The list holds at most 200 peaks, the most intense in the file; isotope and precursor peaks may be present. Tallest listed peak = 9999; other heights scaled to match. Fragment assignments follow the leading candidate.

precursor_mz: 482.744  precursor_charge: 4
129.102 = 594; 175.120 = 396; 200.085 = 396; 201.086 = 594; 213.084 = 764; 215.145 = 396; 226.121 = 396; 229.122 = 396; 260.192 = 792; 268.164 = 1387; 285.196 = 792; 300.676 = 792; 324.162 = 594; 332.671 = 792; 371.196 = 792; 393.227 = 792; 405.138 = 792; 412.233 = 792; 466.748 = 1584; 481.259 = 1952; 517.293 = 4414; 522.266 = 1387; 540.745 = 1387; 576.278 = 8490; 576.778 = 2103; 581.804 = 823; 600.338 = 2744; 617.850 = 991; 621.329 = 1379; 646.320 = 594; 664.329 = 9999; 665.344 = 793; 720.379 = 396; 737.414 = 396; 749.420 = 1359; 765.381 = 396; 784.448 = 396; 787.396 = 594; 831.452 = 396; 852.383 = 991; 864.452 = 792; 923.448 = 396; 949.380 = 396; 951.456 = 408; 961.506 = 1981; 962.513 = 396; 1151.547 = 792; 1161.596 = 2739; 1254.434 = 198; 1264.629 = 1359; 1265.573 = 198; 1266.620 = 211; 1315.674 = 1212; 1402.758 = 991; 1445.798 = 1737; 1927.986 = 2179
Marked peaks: 129.102 is y1-H2O, 201.086 is int(AE), 260.192 is y2, 324.162 is y5-NH3 2+, 332.671 is y5 2+, 405.138 is int(M[+15.9949]EQ), 517.293 is y4, 540.745 is b10 2+, 576.278 is b11 2+, 576.778 is b11 2+ M+1, 646.320 is y5-H2O, 664.329 is y5, 784.448 is y7-CH4SO, 852.383 is b8, 951.456 is b9, 1151.547 is b11, 1264.629 is b12
Peptide call: SGNQHKAEVEAIM[+15.9949]EQLK 90%
Mods: oxidation on M13; Elemental formula: C80H134N24O29S; Monoisotopic mass: 1926.9469 Da; Bond coverage: 7 of 16; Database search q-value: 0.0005; Precursor neutral mass: 1926.947 Da; Order not shown by the fragments: S1-E8, E14-Q15, L16-K17

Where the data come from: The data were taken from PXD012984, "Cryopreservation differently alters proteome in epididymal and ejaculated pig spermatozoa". Sample species: Sus scrofa domesticus. The sample: material: spermatozoa. The protein sample was treated with trypsin for digestion. Analysis was carried out on TripleTOF 5600.